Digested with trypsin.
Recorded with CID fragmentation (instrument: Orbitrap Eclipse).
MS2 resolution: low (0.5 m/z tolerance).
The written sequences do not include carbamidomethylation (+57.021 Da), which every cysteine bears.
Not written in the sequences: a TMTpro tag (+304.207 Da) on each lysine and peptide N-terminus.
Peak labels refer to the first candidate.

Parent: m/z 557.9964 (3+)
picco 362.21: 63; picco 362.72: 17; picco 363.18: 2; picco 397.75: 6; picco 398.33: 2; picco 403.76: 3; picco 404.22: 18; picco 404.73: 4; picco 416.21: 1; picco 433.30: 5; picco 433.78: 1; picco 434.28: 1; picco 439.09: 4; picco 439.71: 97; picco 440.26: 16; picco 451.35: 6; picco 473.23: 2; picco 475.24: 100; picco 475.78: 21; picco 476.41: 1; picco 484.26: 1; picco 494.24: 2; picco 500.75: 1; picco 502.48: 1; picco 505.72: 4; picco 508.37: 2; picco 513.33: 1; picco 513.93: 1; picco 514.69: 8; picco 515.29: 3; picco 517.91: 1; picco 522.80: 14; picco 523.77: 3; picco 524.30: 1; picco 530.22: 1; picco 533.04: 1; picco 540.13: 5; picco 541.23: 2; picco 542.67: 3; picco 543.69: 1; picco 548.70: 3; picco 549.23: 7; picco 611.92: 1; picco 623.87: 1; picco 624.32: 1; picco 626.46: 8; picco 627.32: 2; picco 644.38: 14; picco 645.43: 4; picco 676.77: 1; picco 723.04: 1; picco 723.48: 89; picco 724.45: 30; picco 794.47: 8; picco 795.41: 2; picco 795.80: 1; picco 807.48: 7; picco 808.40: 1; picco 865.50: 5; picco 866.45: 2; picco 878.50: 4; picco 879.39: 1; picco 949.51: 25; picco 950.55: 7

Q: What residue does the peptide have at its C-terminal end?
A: Residue: arginine (R).

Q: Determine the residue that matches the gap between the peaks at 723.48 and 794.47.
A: The match is alanine (A): gap 70.99, residue mass 71.04.

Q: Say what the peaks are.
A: 723.48 [y6], 362.21 [y6^2+], 794.47 [y7], 397.75 [y7^2+], 865.50 [y8], 433.30 [y8^2+], 644.38 [b3], 807.48 [b4], 404.22 [b4^2+], 878.50 [b5], 439.71 [b5^2+], 949.51 [b6], 475.24 [b6^2+], 514.69 [y9^2+ or b7-H2O^2+], 645.43 [b3 M+1], 724.45 [y6 M+1], 795.41 [y7 M+1], 808.40 [b4 M+1], 866.45 [y8 M+1], 879.39 [b5 M+1], 950.55 [b6 M+1]

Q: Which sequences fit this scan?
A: EPLYAAPPLLQR - high

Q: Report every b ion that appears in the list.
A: b3, b4, b5 and b6.

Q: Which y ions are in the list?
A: y6, y7 and y8.

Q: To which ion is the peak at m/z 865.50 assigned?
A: m/z 865.50 = y8; the last 8 residues (AAPPLLQR), charge 1+.